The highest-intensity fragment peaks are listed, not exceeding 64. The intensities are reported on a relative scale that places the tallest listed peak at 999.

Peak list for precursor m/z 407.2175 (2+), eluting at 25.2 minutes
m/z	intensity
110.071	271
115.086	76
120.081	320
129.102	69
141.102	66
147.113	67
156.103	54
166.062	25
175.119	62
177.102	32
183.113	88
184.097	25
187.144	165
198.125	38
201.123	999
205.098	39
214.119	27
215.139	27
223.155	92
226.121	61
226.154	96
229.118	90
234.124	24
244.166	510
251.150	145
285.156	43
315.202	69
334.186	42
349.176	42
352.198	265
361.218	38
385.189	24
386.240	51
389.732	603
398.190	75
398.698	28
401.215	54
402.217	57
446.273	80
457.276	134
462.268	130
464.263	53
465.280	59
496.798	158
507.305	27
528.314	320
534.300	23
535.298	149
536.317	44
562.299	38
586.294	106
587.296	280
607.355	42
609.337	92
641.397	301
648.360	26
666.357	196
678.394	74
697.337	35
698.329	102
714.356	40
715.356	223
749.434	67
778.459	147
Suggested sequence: FGFTVSR (confidence 90%)
Mods: none; Chemical formula: C38H56N10O10; Explained intensity: 12%; Bonds covered: 5 of 6; Observed mass: 812.420 Da; Residues whose order the peaks leave open: V5-S6
Explained peaks: Imm-F 120.081, y1 175.119, a2 177.102, b2 205.098, y3 361.218, y4 462.268, y5 609.337, y6 666.357
Apparently also in the isolation window: DLTLHIAAAAPK [z=3] - y1 147.113, b2 229.118, y2 244.166, y3 315.202, y4 386.240, y5 457.276, y6 528.314, y7 641.397, y8 778.459

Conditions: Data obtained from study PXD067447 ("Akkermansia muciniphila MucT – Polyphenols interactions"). This one is from Akkermansia muciniphila ATCC BAA-835. Conditions of this sample: strain: MucT (ATCC BAA-835); material: cells; medium: basal medium; treatment: vehicle control; time: 12 h. Protein digestion was performed with trypsin. Fragment spectra were generated by HCD and measured on Orbitrap Exploris 480.